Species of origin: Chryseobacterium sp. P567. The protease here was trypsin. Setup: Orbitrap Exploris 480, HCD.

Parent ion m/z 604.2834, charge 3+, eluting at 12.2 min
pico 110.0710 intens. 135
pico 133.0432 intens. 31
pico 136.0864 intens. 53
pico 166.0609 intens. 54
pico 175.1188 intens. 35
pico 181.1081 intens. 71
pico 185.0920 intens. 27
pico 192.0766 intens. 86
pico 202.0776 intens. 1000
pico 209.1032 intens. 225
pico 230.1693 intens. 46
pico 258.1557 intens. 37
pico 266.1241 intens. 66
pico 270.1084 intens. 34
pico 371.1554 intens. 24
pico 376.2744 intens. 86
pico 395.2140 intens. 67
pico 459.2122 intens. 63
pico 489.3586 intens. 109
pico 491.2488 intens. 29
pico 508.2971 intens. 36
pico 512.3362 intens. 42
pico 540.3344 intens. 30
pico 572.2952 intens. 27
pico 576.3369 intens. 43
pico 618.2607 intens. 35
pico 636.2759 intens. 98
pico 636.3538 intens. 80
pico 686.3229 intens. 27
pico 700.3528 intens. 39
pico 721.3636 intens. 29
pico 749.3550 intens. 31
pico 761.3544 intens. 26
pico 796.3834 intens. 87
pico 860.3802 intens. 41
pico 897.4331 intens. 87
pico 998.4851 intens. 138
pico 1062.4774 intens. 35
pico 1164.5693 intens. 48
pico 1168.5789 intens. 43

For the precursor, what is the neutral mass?
From (m/z − 1.00728) × 3 we get 1809.828 Da.

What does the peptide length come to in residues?
Length: 16 residues.

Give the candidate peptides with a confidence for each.
#1 AHGPDTGITTC[+57.0215]QLHM[+15.9949]R - confident, 99%

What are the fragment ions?
110.0710 (imm H), 133.0432 (imm C(cam)), 175.1188 (y1), 181.1081 (a2), 209.1032 (b2), 258.1557 (y2-CH4SO), 266.1241 (b3), 270.1084 (int(GPD)), 371.1554 (int(GPDT)), 395.2140 (y3-CH4SO), 459.2122 (y3), 508.2971 (y4-CH4SO), 572.2952 (y4), 618.2607 (b7-H2O), 636.2759 (b7), 636.3538 (y5-CH4SO), 700.3528 (y5), 721.3636 (a8), 749.3550 (b8), 796.3834 (y6-CH4SO), 860.3802 (y6), 897.4331 (y7-CH4SO), 998.4851 (y8-CH4SO), 1062.4774 (y8), 1168.5789 (y10-CH4SO)